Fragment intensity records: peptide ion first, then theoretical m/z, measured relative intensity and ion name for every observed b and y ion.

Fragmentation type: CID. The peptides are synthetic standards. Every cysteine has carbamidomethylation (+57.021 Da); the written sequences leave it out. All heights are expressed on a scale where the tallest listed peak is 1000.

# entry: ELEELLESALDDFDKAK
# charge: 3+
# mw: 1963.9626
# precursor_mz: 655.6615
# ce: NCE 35
#Product m/z,I(rel),assignment
218.15,1,y2
231.14,1,y4 2+
243.13,9,b2
304.67,1,y5 2+
346.24,7,y3
362.19,7,y6 2+
372.18,27,b3
419.70,9,y7 2+
461.27,1,y4
476.24,7,y8 2+
501.22,1,b4
511.76,24,y9 2+
555.28,148,y10 2+
608.34,4,y5
614.30,3,b5
619.80,506,y11 2+
676.34,1000,y12 2+
723.37,8,y6
727.39,1,b6
732.88,766,y13 2+
797.40,646,y14 2+
838.39,19,y7
856.43,2,b7
861.93,366,y15 2+
874.42,1,b15 2+
909.94,1,b16 2+
918.47,4,y16 2+
951.48,1,y8
1022.52,1,y9
1109.55,5,y10
1127.58,1,b10
1238.59,1,y11
1242.61,1,b11
1357.64,1,b12

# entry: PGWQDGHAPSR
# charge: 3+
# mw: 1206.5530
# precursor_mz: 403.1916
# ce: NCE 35
#Product m/z,I(rel),assignment
155.08,49,b2
175.12,64,y1
180.11,26,y3 2+
262.15,21,y2
284.15,76,y5 2+
312.66,1000,y6 2+
341.16,74,b3
359.20,722,y3
370.18,163,y7 2+
389.67,761,b7 2+
425.19,438,b8 2+
430.24,465,y4
434.21,75,y8 2+
469.22,25,b4
517.23,24,b10 2+
527.25,504,y9 2+
555.76,620,y10 2+
567.30,50,y5
584.25,406,b5
624.32,77,y6
641.27,38,b6
739.35,32,y7
778.33,24,b7
849.36,7,b8
867.41,4,y8

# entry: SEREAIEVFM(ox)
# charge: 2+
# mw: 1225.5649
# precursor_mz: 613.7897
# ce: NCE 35
#Product m/z,I(rel),assignment
217.08,4,b2
287.14,1,b5 2+
313.12,787,y2
373.18,24,b3
408.20,4,b7 2+
412.19,238,y3
457.73,38,b8 2+
502.23,13,b4
505.75,16,y8 2+
531.27,100,b9 2+
541.23,358,y4
570.27,5,y9 2+
573.26,88,b5
654.32,59,y5
686.35,547,b6
725.35,14,y6
815.39,379,b7
854.40,18,y7
914.46,1000,b8
1010.50,17,y8
1061.53,434,b9

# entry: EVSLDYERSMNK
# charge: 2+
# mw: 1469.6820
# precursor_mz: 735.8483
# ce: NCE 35
#Product m/z,I(rel),assignment
229.12,23,b2
261.16,96,y2
316.15,82,b3
392.20,57,y3
429.23,58,b4
464.22,106,y7 2+
479.23,282,y4
521.73,65,y8 2+
540.25,63,b9 2+
544.26,95,b5
578.28,85,y9 2+
605.77,275,b10 2+
621.79,274,y10 2+
635.33,149,y5
662.80,96,b11 2+
671.33,1000,y11 2+
707.32,218,b6
764.37,32,y6
836.37,41,b7
927.44,249,y7
992.47,44,b8
1042.46,131,y8
1079.50,29,b9
1155.55,72,y9
1210.54,47,b10
1242.58,81,y10
1324.58,102,b11
1341.65,22,y11

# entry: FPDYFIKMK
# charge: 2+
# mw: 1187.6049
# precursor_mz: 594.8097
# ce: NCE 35
#Product m/z,I(rel),assignment
245.13,38,b2
260.17,24,y4 2+
278.15,48,y2
333.70,8,y5 2+
360.16,83,b3
406.25,60,y3
415.24,23,y6 2+
456.24,2,b7 2+
472.75,141,y7 2+
519.33,74,y4
521.28,1000,y8 2+
521.76,1000,b8 2+
523.22,56,b4
666.40,168,y5
670.29,29,b5
783.37,66,b6
829.46,193,y6
911.47,63,b7
944.49,288,y7
1041.54,97,y8
1042.51,116,b8

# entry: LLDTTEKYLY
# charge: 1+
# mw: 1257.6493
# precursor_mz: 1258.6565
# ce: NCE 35
#Product m/z,I(rel),assignment
443.25,13,b4
458.23,3,y3
544.30,14,b5
586.32,56,y4
673.34,120,b6
715.37,30,y5
801.44,119,b7
816.41,15,y6
917.46,58,y7
964.50,754,b8
1032.49,57,y8
1077.58,1000,b9
1145.57,5,y9

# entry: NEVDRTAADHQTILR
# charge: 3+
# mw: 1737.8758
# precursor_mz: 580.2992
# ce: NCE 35
#Product m/z,I(rel),assignment
175.12,50,y1
201.15,4,y3 2+
244.09,124,b2
288.20,59,y2
343.16,67,b3
358.17,10,b6 2+
384.23,506,y6 2+
401.29,103,y3
429.21,16,b8 2+
441.74,88,y7 2+
458.19,74,b4
477.26,80,y8 2+
486.72,18,b9 2+
502.33,793,y4
512.78,42,y9 2+
555.25,418,b10 2+
563.30,324,y10 2+
614.29,63,b5
619.28,468,b11 2+
630.39,794,y5
641.35,365,y11 2+
669.81,89,b12 2+
698.87,356,y12 2+
715.34,21,b6
726.35,100,b13 2+
748.40,1000,y13 2+
767.45,208,y6
782.89,152,b14 2+
786.37,97,b7
812.92,99,y14 2+
857.41,114,b8
882.48,59,y7
953.52,37,y8
972.44,592,b9
1024.55,9,y9
1109.50,65,b10
1125.60,4,y10

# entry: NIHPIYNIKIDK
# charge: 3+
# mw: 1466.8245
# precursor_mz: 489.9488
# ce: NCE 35
#Product m/z,I(rel),assignment
147.11,12,y1
183.10,40,b3 2+
228.13,42,b2
252.16,5,y4 2+
262.14,13,y2
308.71,11,y5 2+
365.19,148,b3
369.70,3,b6 2+
375.22,33,y3
426.72,16,b7 2+
447.26,15,y7 2+
462.25,12,b4
503.32,50,y4
552.33,892,y9 2+
575.33,26,b5
603.85,18,b10 2+
616.40,16,y5
620.86,1000,y10 2+
661.37,204,b11 2+
677.40,16,y11 2+
730.45,25,y6
738.39,12,b6
852.44,31,b7
893.51,34,y7
965.52,15,b8
1006.59,18,y8
1093.62,1,b9
1103.65,13,y9

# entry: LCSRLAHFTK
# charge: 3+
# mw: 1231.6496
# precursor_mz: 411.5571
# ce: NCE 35
#Product m/z,I(rel),assignment
147.11,31,y1
198.12,1,y3 2+
248.16,25,y2
259.13,18,b4 2+
266.65,51,y4 2+
274.12,93,b2
302.17,31,y5 2+
315.67,14,b5 2+
351.19,35,b6 2+
358.71,13,y6 2+
395.23,84,y3
419.72,48,b7 2+
480.27,892,y8 2+
493.26,73,b8 2+
517.26,28,b4
532.29,74,y4
543.78,164,b9 2+
560.29,1000,y9 2+
603.32,16,y5
630.34,6,b5
701.38,39,b6
716.41,5,y6
838.44,7,b7
872.51,7,y7
959.54,1,y8

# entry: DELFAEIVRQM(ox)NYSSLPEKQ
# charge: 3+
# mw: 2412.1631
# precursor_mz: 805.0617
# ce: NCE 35
#Product m/z,I(rel),assignment
245.08,77,b2
275.17,59,y2
351.20,2,y6 2+
358.16,140,b3
404.21,13,y3
476.24,1,y8 2+
501.27,925,y4
505.23,75,b4
533.26,12,y9 2+
537.28,49,b9 2+
576.27,69,b5
601.31,37,b10 2+
606.78,42,y10 2+
614.35,93,y5
670.81,90,y11 2+
674.83,96,b11 2+
701.38,120,y6
705.31,91,b6
731.85,170,b12 2+
748.86,546,y12 2+
788.41,322,y7
798.40,44,y13 2+
813.39,245,b13 2+
818.39,64,b7
854.94,247,y14 2+
856.90,286,b14 2+
900.42,101,b15 2+
917.46,191,b8
919.46,378,y15 2+
951.48,81,y8
954.98,787,y16 2+
956.96,1000,b16 2+
1005.49,37,b17 2+
1028.51,800,y17 2+
1065.52,60,y9
1070.01,148,b18 2+
1073.56,89,b9
1085.05,347,y18 2+
1134.05,139,b19 2+
1149.58,4,y19 2+
1201.62,28,b10
1212.56,19,y10
1340.62,24,y11
1348.66,20,b11
1462.70,12,b12
1496.72,1,y12
1625.76,4,b13
1799.83,1,b15
1912.91,22,b16